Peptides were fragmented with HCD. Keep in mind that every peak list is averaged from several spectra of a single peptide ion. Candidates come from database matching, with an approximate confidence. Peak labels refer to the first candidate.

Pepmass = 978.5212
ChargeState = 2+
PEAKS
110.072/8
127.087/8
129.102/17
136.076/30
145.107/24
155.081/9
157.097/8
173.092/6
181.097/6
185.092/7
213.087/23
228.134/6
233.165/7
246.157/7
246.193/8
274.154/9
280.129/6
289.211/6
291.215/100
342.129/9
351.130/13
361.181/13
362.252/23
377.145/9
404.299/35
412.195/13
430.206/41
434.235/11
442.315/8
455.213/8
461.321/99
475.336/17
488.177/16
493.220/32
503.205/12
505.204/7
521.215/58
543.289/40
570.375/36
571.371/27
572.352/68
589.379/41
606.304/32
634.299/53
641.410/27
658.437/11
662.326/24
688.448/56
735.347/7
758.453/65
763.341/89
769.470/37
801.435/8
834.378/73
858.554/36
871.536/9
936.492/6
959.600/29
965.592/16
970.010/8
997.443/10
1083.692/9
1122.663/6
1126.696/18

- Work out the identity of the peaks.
  291.215,y1+
461.321,y3+
763.341,b5+
834.378,b6+
572.352,y4-NH3+
521.215,b3+
688.448,y5+
634.299,b4+
589.379,y4+
858.554,y7+
404.299,y2+
606.304,a4+
493.220,a3+
136.076,imm. Y
959.600,y8+
571.371,y4-H2O+
145.107,intact tag
361.181,b2+
503.205,b3-H2O+
997.443,b7+
274.154,b1+
970.010,precursor-NH3++
246.157,a1+
735.347,a5+
1122.663,y9+
228.134,int(VQ)

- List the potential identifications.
  [iTRAQ4plex]-ESC[Carbamidomethyl]LEAYTGIVQGLK[iTRAQ4plex]
ID confidence: very high, 99%

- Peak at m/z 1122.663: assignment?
  m/z: 1122.663 | Ion: y9+ | Description: the last 9 residues (YTGIVQGLK), charge 1+

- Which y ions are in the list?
  y1, y2, y3, y4, y5, y7, y8 and y9.

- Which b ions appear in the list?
  b1, b2, b3, b4, b5, b6 and b7.